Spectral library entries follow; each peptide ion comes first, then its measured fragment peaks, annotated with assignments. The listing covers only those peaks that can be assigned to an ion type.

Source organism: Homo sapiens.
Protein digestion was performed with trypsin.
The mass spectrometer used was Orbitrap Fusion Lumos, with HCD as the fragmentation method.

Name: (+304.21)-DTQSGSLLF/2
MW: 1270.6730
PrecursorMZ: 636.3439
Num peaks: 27
120.081 57 immonium F
145.061 23 int(SG)
166.086 84 y1
173.129 24 int(SL-CO)
201.123 19 int(SL)
214.082 174 int(SGS-H2O)
232.093 33 int(SGS)
279.170 165 y2
420.242 165 b1
503.279 37 b2-H2O
521.289 143 b2
621.353 33 a3
631.338 28 b3-H2O
649.348 466 b3
708.384 16 a4
718.370 28 b4-H2O
736.380 104 b4
775.391 32 b5-H2O
776.376 18 b5-NH3
793.401 200 b5
852.438 150 y8
862.422 999 b6-H2O
880.433 846 b6
965.522 139 a7
975.506 147 b7-H2O
993.517 280 b7
1106.601 16 b8
Assignment confidence: 99%

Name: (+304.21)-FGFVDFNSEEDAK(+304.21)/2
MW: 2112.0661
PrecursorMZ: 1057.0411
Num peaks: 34
305.214 474 intact tag
424.288 271 a1
451.320 681 y1
452.283 642 b1
509.305 282 b2
522.357 999 y2
628.378 234 a3
637.384 265 y3
656.373 573 b3
727.447 93 a4
755.441 414 b4
766.426 227 y4
870.468 766 b5
895.469 111 y5
982.501 275 y6
989.541 71 a6
1017.536 175 b6
1018.540 184 b6 13C
1048.536 226 precursor-NH3++
1096.544 220 y7
1131.578 160 b7
1132.581 199 b7 13C
1218.610 72 b8
1243.612 395 y8
1244.615 409 y8 13C
1341.621 69 y9-NH3
1347.653 114 b9
1358.637 237 y9
1359.641 286 y9 13C
1457.705 86 y10
1476.695 144 b10
1477.699 172 b10 13C
1591.722 197 b11
1661.794 121 y12
Assignment confidence: 99%

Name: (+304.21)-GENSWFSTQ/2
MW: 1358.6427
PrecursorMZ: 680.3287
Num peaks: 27
120.081 409 immonium F
147.077 648 y1
159.092 675 immonium W
171.076 70 int(ST-H2O)
189.087 41 int(ST)
230.113 162 y2-H2O
231.097 88 y2-NH3
248.124 467 y2
274.119 45 int(SW)
305.215 69 intact tag
317.146 98 y3-H2O
335.156 59 y3
362.236 51 b1
491.279 113 b2
605.321 318 b3
664.358 152 a4
674.342 273 b4-H2O
692.353 999 b4
850.437 445 a5
860.421 184 b5-H2O
878.432 578 b5
997.504 164 a6
1007.492 41 b6-H2O
1025.499 303 b6
1084.533 37 a7
1094.523 59 b7-H2O
1112.532 87 b7
Assignment confidence: 99%

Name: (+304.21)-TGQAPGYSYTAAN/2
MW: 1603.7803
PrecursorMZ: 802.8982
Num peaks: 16
136.075 230 immonium Y
187.071 38 y2-NH3
204.097 82 y2
244.129 46 int(TAA)
318.144 80 int(PGY)
405.176 108 int(PGYS)
406.262 37 b1
563.347 45 a3
591.342 355 b3
634.385 92 a4
662.379 999 b4
816.454 215 b6
951.522 58 a7
979.516 224 b7
1048.538 98 b8-H2O
1066.548 131 b8
Assignment confidence: 99%